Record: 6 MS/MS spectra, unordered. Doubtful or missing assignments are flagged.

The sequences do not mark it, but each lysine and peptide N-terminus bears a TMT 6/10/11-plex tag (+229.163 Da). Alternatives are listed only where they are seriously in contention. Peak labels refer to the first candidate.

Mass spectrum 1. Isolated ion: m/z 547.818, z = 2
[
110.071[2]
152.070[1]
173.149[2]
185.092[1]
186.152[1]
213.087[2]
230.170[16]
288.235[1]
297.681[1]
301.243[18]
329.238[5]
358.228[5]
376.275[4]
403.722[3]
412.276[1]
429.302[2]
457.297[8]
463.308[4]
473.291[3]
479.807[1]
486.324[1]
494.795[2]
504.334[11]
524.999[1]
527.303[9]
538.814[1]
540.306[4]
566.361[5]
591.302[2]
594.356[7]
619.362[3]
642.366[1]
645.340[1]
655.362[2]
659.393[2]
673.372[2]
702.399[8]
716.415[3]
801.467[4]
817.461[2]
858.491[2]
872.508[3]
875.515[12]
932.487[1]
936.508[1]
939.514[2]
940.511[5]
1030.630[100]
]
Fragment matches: none
Match: unidentified

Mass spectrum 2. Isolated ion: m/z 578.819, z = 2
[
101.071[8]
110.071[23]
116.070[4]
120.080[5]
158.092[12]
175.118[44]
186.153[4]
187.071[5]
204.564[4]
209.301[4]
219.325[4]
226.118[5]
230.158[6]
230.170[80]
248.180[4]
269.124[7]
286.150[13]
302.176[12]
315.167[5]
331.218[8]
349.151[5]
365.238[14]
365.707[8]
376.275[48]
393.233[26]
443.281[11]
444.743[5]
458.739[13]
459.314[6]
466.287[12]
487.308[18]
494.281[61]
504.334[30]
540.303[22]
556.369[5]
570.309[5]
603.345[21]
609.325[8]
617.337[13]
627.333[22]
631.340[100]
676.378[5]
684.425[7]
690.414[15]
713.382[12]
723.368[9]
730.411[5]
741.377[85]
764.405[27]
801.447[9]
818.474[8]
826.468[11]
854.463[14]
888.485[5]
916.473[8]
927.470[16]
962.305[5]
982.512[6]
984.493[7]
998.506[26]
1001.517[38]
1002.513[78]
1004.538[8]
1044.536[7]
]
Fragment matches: {"imm(Q)": 101.071, "imm(F)": 120.080, "y1-NH3": 158.092, "y1": 175.118, "cleaved tag": 230.170, "y2-NH3": 286.150, "internal SNI": 315.167, "internal FSN": 349.151, "a1": 365.238, "b1": 393.233, "b2": 540.303, "p-NH3^2+": 570.309, "b3-H2O": 609.325, "y5": 617.337, "b3": 627.333, "a4": 713.382, "b4-H2O": 723.368, "b4": 741.377, "y6": 764.405, "a5": 826.468, "b5": 854.463, "b6": 982.512}
Match: YFSNIQR (0.85)
Mods: only the fixed ones
Intensity explained: 40%
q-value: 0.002
Protein's organism: Canis lupus

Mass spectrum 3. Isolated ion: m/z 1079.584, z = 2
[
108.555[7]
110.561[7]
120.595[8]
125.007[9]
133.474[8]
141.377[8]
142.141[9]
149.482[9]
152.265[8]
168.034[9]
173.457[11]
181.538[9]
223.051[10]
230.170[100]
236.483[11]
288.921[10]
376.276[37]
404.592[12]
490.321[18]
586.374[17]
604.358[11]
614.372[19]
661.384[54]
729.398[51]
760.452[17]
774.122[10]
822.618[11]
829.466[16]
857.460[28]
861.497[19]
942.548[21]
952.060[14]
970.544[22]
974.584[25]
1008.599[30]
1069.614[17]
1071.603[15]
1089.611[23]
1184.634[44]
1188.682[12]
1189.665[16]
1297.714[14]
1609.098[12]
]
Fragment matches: none
Match: not identified

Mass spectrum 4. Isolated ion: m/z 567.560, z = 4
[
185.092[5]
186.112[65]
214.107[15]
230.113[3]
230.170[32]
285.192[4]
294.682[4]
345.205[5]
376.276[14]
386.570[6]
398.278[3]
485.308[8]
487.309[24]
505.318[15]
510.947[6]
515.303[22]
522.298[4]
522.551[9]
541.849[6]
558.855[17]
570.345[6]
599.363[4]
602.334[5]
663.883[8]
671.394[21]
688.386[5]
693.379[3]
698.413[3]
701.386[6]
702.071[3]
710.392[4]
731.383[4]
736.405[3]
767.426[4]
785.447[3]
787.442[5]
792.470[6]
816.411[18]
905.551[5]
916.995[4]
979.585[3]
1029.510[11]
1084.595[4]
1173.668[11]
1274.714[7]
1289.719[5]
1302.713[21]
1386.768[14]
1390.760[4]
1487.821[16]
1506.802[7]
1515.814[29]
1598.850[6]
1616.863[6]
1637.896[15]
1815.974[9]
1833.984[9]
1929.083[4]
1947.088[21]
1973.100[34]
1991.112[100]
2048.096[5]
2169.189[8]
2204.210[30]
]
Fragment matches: none
Match: unassigned

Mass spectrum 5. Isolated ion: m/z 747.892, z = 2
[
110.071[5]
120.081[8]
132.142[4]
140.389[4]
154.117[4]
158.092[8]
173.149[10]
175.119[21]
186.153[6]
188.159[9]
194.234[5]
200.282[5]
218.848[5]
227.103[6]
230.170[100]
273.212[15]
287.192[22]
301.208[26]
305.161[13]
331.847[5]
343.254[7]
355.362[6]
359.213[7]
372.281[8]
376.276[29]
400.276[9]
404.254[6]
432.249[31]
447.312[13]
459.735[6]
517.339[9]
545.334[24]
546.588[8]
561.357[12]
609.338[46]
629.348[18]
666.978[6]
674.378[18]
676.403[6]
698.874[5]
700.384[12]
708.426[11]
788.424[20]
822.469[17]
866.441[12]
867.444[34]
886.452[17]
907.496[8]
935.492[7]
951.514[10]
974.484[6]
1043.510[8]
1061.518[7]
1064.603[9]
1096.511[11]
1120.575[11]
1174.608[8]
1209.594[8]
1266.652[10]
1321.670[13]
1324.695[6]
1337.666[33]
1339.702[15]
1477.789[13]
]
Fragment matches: {"imm(F)": 120.081, "y1-NH3": 158.092, "y1": 175.119, "cleaved tag": 230.170, "b1": 287.192, "y2-NH3": 305.161, "a2": 372.281, "b2": 400.276, "y5": 609.338, "b5": 629.348, "b6": 700.384, "y8": 866.441, "b8": 886.452}
Match: GLGGDAADSSIFR (0.85)
Mods: only the fixed ones
Intensity explained: 34%
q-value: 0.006

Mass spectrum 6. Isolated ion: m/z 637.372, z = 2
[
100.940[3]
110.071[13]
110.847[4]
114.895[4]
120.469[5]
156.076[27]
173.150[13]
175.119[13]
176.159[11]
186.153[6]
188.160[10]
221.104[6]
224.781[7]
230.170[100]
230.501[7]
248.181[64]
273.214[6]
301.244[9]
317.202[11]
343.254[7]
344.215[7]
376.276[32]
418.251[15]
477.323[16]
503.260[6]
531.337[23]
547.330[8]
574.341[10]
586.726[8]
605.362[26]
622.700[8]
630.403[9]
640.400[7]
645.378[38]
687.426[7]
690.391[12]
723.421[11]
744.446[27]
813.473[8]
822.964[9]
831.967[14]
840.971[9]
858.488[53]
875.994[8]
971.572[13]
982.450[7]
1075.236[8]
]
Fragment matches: none
Match: no peptide assigned

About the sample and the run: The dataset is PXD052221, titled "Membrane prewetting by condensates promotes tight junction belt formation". The sample originates from Canis lupus familiaris. Digestion enzyme: trypsin. Recorded on Orbitrap Fusion Lumos.